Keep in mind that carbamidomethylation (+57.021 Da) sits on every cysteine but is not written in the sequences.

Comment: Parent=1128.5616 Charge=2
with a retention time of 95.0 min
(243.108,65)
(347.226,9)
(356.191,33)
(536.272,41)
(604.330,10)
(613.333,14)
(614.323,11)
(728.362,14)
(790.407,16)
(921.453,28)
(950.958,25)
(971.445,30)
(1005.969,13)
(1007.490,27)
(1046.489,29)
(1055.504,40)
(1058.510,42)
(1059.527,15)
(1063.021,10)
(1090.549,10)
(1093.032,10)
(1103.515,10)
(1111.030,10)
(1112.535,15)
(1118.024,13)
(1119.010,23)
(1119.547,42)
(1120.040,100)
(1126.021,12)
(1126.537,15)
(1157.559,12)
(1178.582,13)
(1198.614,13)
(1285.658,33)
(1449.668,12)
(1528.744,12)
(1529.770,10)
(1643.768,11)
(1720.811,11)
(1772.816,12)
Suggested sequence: NQLKEDQDKVHMWEQTVK
Posterior probability: 99%
Modifications: none; Chemical formula: C97H154N28O32S; Calculated mass: 2255.1005 Da; Matched intensity: 75%; Bonds covered: 14 of 17
Matched peaks:
b2 243.11
y3 347.23
b3 356.19
y5 604.33
b5 613.33
b6 728.36
y6 790.41
y7 921.45
y15(2+) 950.96
b8 971.45
b16(2+) 1005.97
y16(2+) 1007.49
b17-18(2+) 1046.49
b17(2+) 1055.50
y8 1058.51
y17-17(2+) 1063.02
prec-18(2+) 1119.55
prec-17(2+) 1120.04
y9 1157.56
b10 1198.61
y10 1285.66
b12-17 1449.67
y12 1528.74
y13 1643.77
y14 1772.82

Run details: Derived from Homo sapiens. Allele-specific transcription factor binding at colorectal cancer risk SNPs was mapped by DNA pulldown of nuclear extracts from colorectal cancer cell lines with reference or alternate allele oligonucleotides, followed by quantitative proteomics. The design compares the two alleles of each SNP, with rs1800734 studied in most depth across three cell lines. Nuclear extracts pulled down with allele-specific DNA baits, dimethyl labelled or label-free, digested; nanoLC-MS/MS on Q Exactive. Nuclear proteome by FASP and strong anion exchange fractionation, 4 h gradient. Experimental condition: strain: LoVo. The sample was digested using trypsin. Fragmentation by HCD.